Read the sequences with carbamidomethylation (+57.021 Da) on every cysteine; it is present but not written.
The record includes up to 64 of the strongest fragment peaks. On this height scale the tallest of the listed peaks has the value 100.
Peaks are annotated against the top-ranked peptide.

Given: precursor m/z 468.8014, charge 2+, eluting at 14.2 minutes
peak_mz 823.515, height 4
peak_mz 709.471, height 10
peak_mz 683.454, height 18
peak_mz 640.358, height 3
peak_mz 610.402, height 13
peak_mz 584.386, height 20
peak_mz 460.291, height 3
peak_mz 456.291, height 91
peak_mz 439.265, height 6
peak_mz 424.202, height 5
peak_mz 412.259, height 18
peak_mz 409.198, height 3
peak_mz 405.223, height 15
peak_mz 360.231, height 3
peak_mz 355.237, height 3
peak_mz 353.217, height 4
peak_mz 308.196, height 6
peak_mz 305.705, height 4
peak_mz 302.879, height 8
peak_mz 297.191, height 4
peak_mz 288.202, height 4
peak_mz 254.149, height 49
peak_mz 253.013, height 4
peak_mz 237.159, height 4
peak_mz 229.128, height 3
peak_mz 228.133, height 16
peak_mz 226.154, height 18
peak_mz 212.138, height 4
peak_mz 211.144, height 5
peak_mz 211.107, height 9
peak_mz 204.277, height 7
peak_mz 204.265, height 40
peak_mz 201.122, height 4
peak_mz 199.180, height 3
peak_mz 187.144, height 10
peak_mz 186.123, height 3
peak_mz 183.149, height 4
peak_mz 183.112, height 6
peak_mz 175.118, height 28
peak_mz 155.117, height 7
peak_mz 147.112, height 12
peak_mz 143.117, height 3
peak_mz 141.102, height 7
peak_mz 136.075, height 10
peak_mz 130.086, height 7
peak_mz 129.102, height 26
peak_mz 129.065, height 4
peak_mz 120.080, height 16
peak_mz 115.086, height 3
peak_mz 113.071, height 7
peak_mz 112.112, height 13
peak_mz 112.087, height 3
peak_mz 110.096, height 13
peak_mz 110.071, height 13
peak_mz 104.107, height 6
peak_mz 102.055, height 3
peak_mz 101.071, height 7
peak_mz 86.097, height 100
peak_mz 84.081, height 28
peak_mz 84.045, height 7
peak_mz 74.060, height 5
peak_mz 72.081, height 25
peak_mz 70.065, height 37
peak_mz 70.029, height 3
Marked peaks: no ion series assigned
Peptide candidates: unidentified
Measured neutral mass: 935.588 Da

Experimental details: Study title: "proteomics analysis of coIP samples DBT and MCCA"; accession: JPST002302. Origin (species): Mus musculus. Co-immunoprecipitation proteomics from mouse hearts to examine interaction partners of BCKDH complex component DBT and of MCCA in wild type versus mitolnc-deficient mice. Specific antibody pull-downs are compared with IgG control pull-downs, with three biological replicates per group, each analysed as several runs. The sample: genotype: wild type; treatment: anti-MCCA antibody pull-down. Protease used: trypsin. MS instrument: Q Exactive | fragmentation: HCD.